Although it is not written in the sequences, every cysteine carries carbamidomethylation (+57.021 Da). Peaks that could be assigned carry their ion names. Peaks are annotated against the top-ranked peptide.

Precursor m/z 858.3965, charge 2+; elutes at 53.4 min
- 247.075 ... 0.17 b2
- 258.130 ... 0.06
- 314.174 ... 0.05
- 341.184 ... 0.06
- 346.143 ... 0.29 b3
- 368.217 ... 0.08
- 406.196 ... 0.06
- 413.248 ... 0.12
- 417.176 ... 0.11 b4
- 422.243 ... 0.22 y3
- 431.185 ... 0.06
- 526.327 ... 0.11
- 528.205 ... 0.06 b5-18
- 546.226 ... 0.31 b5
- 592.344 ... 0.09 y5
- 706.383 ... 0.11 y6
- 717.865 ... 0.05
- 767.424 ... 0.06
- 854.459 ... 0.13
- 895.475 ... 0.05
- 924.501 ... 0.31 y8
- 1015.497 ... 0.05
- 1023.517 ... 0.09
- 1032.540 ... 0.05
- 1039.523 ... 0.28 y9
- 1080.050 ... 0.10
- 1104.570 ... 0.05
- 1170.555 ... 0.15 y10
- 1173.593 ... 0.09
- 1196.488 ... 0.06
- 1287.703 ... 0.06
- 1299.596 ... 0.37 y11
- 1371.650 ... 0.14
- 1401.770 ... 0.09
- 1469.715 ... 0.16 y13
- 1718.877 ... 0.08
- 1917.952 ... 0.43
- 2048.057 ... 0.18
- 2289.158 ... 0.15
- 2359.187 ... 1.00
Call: DMVAEMDAFNAVFQK - 99%
Theoretical neutral mass: 1714.7695 Da; Share of listed intensity explained: 43%; Neutral mass: 1714.778 Da
Looks chimeric with: VIAELQEAADLMLAADDKNVTVNK/3 at m/z 857.78, with b5 526.33, b8 854.46, y18 1917.95, y22 2359.19

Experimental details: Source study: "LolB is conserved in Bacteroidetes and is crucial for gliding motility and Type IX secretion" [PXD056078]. This sample is of Flavobacterium johnsoniae origin. Digestion: trypsin. The instrument was timsTOF Pro.